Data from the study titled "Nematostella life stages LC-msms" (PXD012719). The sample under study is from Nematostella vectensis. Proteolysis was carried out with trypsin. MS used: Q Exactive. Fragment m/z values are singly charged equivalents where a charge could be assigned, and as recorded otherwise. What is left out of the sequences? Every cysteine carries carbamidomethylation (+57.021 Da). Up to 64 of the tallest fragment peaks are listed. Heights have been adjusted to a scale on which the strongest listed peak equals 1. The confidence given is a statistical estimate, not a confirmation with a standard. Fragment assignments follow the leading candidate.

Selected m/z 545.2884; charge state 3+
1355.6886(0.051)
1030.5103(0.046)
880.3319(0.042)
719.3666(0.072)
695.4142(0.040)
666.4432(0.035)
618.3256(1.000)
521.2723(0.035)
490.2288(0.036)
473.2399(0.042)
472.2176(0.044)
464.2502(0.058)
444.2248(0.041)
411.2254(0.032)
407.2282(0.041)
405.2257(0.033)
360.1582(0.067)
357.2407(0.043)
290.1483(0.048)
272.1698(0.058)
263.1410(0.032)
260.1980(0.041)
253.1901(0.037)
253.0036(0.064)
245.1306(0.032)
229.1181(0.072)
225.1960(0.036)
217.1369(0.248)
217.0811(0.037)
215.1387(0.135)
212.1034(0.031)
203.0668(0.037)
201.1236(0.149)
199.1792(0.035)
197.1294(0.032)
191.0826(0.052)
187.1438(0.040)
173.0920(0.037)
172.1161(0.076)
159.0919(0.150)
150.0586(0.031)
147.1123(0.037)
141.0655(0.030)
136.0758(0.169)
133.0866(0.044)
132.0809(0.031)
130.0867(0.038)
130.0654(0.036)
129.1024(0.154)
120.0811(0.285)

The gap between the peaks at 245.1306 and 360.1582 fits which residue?
Here the gap is 115.0276, a match for aspartate (D) with its residue mass of 115.0269.

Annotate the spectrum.
129.1024 -> y1-H2O, 130.0867 -> y1-NH3, 136.0758 -> imm Y, 147.1123 -> y1, 187.1438 -> LT-CO internal, 197.1294 -> LT-H2O internal, 201.1236 -> LS internal, 212.1034 -> PGG internal, 215.1387 -> LT internal, 217.0811 -> SE internal, 217.1369 -> a2, 229.1181 -> ID internal, 245.1306 -> b2, 360.1582 -> b3, 407.2282 -> y3, 464.2502 -> y4, 472.2176 -> PGGPY internal, 473.2399 -> b4, 521.2723 -> y5, 618.3256 -> y6, 719.3666 -> y7, 1030.5103 -> y10-H2O

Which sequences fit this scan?
MIDILSELTPGGPYK
Chance of being right: 99%
Other contenders: none in contention

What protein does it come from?
Beta-galactosidase (NEMVEDRAFT_v1g167821, A7S8R3), residues 384 to 398.